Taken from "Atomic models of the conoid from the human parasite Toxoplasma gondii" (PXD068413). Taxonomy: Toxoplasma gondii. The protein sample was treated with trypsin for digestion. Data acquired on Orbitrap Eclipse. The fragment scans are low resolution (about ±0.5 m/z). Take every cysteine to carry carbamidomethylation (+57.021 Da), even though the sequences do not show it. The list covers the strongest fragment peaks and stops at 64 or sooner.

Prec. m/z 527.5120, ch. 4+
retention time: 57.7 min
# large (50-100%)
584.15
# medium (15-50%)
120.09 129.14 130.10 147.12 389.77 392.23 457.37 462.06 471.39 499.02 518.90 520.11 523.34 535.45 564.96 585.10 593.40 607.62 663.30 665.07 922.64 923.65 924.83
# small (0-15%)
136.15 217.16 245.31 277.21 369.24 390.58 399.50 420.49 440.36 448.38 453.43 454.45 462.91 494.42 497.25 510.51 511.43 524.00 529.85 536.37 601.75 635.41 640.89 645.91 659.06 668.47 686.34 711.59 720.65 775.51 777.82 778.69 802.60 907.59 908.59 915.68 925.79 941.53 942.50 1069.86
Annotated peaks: 147.12 = y1; 775.51 = y6; 922.64 = y7; 584.15 = y9++; 720.65 = y12++; 777.82 = y13++; 607.62 = y15+++; 645.91 = y16+++; 277.21 = b5++; 668.47 = b6; 392.23 = b7++; 941.53 = b9; 471.39 = b9++; 593.40 = b11++; 129.14 = y1-H2O; 130.10 = y1-NH3; 711.59 = y12-H2O++; 523.34 = precursor-H2O++++; 120.09 = immonium F; 136.15 = immonium Y; 942.50 = b9 M+1
Potential peptides:
1. N[+0.9840]GDKHDDGTPFFVRPYIK (95%)
PTMs: deamidation on N1
Elemental formula: C96H139N25O29
Mass error: +0.9 ppm
Intensity explained: 39%
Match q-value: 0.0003
Protein: Doublecortin domain-containing protein (TGME49_256030, A0A125YHL5)
Residues: 159-176
Taxon: Toxoplasma gondii
Observed mass: 2106.019 Da
Residues the ladder does not order: N1-G2, K4-H5, G8-T9, P10-F11, V13-I17